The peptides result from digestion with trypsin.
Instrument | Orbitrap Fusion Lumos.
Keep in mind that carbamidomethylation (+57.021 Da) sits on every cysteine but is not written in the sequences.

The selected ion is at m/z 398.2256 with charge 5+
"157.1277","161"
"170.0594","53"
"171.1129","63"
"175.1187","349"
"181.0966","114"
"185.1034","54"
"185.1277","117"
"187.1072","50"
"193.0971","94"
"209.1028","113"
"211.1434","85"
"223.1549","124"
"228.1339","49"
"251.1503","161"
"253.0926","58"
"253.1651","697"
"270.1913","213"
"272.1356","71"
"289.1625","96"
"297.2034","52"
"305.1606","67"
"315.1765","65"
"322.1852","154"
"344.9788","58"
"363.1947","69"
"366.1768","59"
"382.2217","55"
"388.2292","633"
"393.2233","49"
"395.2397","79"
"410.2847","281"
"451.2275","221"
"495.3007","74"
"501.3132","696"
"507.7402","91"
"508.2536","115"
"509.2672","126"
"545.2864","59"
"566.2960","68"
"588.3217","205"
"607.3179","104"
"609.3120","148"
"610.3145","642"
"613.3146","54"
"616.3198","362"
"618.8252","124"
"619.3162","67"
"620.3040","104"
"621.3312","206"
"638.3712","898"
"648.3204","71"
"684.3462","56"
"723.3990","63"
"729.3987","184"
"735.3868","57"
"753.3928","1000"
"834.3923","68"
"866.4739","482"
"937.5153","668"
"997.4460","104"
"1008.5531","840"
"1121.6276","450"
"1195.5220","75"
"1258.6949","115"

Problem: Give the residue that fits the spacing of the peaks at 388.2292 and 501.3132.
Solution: Between the peaks lies a gap of 113.0840, matching leucine or isoleucine (L/I), for which the residue mass is 113.0841.

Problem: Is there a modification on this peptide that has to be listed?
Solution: No, none to report.

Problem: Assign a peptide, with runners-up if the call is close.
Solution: IRPAGYAHLAAIDHLVNR
Chance of being right: 0.99

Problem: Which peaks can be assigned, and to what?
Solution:
y1 175.1187
int. LA 185.1277
int. AH 209.1028
int. HL-CO 223.1549
int. HL 251.1503
int. DH 253.0926
b2-NH3 253.1651
b2 270.1913
y2-NH3 272.1356
y2 289.1625
int. AHL 322.1852
int. IDH 366.1768
y3 388.2292
int. AHLA 393.2233
b5 495.3007
y4 501.3132
y11-NH3^2 621.3312
y5 638.3712
b7 729.3987
y6-H2O 735.3868
y6 753.3928
y8 937.5153
y9 1008.5531
b11 1121.6276
y11 1258.6949

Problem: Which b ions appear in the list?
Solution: b2, b5, b7 and b11.

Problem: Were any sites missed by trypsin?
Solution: It has none.

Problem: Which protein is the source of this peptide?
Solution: Complex I-49kD (g.26513, A0A1B6EN86, Cuerna arida), residues 338 to 355.